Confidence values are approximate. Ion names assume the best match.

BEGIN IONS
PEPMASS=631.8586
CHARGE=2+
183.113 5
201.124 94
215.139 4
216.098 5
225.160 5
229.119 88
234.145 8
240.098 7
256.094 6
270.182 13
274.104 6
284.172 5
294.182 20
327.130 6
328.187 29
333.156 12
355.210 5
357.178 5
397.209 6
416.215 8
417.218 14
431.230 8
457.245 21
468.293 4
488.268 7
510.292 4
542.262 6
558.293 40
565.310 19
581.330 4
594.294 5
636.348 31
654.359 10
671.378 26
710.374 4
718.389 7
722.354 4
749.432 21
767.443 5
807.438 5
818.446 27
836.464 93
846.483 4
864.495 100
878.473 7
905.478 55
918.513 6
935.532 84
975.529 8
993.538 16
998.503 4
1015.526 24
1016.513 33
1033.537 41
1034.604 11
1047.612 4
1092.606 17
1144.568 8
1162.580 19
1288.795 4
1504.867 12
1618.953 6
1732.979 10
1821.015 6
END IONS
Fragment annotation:
864.495 → y8
636.348 → y6-H2O
328.187 → int VVE
749.432 → y7-H2O
565.310 → y5-H2O
1092.606 → y10
993.538 → y9
270.182 → b3
654.359 → y6
975.529 → y9-H2O
488.268 → y9-H2O++
397.209 → int PLAD
355.210 → y3
767.443 → y7
284.172 → y2
846.483 → y8-H2O
510.292 → int PLADI
581.330 → int PLADIA
468.293 → y4
First choice: AVVEPLADIAHK
Reliability: 0.99
Mass error: -0.3 ppm; Source protein: Acetyl-CoA carboxylase (ACC1, Q00955); Protein positions: 902-913; Organism: Saccharomyces cerevisiae; Neutral mass: 1261.703 Da; Residues whose order the peaks leave open: A1-V2, A7-D8, H11-K12

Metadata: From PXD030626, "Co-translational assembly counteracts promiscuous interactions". The sample under study is from Saccharomyces cerevisiae. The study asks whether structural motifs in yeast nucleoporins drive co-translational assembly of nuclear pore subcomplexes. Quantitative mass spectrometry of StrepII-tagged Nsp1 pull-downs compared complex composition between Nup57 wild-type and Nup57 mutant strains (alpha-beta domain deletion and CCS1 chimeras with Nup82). Conditions of this sample: material: affinity pull-down eluate. Proteolytic enzyme: trypsin. Spectra were acquired on Orbitrap Fusion Lumos. Charge deconvolution was applied to those fragments whose charge was readable.